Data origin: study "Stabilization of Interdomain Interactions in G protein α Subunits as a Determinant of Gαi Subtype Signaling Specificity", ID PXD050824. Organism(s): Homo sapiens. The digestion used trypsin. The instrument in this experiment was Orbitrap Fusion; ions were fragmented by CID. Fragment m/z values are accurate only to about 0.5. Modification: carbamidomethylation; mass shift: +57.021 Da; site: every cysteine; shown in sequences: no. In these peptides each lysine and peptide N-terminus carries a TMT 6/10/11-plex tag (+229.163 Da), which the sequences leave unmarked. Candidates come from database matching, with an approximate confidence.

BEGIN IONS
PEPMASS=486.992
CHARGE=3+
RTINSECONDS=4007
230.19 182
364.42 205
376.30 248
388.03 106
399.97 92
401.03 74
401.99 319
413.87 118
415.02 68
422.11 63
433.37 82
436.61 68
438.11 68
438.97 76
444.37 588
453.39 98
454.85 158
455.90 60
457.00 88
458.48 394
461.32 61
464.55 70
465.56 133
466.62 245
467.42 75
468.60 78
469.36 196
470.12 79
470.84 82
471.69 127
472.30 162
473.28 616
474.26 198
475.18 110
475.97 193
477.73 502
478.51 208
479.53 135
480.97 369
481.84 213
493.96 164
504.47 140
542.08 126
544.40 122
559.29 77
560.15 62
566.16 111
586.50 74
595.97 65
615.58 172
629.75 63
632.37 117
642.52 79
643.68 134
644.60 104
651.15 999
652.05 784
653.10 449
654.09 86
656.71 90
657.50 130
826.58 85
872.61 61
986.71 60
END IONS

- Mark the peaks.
  376.30 (y1+), 473.28 (y2+), 544.40 (y3+), 657.50 (y4+), 872.61 (y6+), 401.99 (b3++), 458.48 (b4++), 986.71 (b5+), 493.96 (b5++), 559.29 (a1+), 480.97 (p-H2O+++), 474.26 (y2+ 13C)

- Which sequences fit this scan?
  KTNLAPK
Posterior probability: 0.98

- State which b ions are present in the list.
  b3, b4 and b5.

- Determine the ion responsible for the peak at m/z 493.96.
  The signal at m/z 493.96 is annotated b5++: the first 5 residues (KTNLA), charge 2+.